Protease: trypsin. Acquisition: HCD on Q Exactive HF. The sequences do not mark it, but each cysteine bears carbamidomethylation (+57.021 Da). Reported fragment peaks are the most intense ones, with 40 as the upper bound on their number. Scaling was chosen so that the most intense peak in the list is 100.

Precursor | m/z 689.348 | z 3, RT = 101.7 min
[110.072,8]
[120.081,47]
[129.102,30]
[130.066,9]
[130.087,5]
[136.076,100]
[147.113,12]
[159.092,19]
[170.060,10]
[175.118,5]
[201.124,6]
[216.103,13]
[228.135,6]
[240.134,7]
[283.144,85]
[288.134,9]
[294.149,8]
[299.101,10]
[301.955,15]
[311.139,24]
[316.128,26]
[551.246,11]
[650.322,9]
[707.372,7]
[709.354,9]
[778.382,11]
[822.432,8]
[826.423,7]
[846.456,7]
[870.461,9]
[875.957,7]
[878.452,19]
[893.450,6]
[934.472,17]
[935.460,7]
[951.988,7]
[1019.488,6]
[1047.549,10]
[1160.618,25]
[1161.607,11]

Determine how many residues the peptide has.
Length: 17 residues.

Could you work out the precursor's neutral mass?
That works out to 2065.022 Da: (m/z − 1.00728) × 3.

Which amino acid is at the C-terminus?
The residue is lysine (K).

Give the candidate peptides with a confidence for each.
YFEDLTHLLGVQVQEM(+15.99)K
Match confidence: 99%
Next best: -

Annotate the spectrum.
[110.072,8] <imm(H)>
[120.081,47] <imm(F)>
[129.102,30] <y1-H2O>
[130.066,9] <n/a>
[130.087,5] <y1-NH3>
[136.076,100] <imm(Y)>
[147.113,12] <y1>
[159.092,19] <n/a>
[170.060,10] <n/a>
[175.118,5] <n/a>
[201.124,6] <n/a>
[216.103,13] <n/a>
[228.135,6] <int(VQ)>
[240.134,7] <n/a>
[283.144,85] <a2>
[288.134,9] <n/a>
[294.149,8] <y2>
[299.101,10] <n/a>
[301.955,15] <n/a>
[311.139,24] <b2>
[316.128,26] <n/a>
[551.246,11] <y4>
[650.322,9] <y5>
[707.372,7] <n/a>
[709.354,9] <n/a>
[778.382,11] <y6>
[822.432,8] <b14++>
[826.423,7] <n/a>
[846.456,7] <y15-CH4SO++>
[870.461,9] <n/a>
[875.957,7] <n/a>
[878.452,19] <y15++>
[893.450,6] <n/a>
[934.472,17] <y8>
[935.460,7] <n/a>
[951.988,7] <y16++>
[1019.488,6] <b8>
[1047.549,10] <y9>
[1160.618,25] <y10>
[1161.607,11] <n/a>

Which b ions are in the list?
b2, b8 and b14.